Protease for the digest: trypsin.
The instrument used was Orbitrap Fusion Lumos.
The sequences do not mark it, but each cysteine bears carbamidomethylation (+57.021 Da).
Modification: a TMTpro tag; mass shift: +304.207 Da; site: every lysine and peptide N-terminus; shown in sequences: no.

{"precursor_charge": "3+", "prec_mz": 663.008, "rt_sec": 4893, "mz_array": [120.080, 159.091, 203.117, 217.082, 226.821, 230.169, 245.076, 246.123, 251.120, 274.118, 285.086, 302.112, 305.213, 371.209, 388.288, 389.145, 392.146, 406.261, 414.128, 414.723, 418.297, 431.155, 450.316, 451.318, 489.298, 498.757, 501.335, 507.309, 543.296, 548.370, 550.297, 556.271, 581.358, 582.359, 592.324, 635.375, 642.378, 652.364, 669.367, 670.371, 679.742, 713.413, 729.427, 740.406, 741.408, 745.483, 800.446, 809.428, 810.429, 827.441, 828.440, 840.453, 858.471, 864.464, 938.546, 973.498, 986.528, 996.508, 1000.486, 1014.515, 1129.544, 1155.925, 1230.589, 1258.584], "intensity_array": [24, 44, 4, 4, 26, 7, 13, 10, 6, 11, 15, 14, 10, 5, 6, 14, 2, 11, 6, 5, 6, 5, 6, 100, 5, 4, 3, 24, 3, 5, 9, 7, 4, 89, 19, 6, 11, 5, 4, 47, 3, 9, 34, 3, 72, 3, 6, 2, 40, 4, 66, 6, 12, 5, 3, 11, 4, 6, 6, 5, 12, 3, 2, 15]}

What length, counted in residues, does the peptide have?
Its length is 11 residues.

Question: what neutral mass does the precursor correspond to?
The calculation (m/z − 1.00728) × 3 returns 1986.002 Da.

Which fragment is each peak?
451.32: y1, 582.36: y2, 741.41: b4, 828.44: b5, 670.37: b3, 159.09: imm. W, 810.43: b5-18, 729.43: y3, 120.08: imm. F, 507.31: b2, 1258.58: b8, 302.11: int. WD, 389.15: int. SWD, 245.08: int. DE, 1129.54: b7, 858.47: y4, 973.50: y5, 642.38: a3, 274.12: int. SW, 406.26: b1, 246.12: int. SW-28, 305.21: intact tag, 713.41: a4, 996.51: b6-18, 840.45: y4-18, 800.45: a5, 431.16: int. WDE, 489.30: b2-18, 652.36: b3-18, 1014.52: b6, 986.53: a6, 217.08: int. DE-28, 1230.59: a8, 392.15: int. DEF

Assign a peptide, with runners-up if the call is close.
TTYASWDEFMK
Confidence: very strong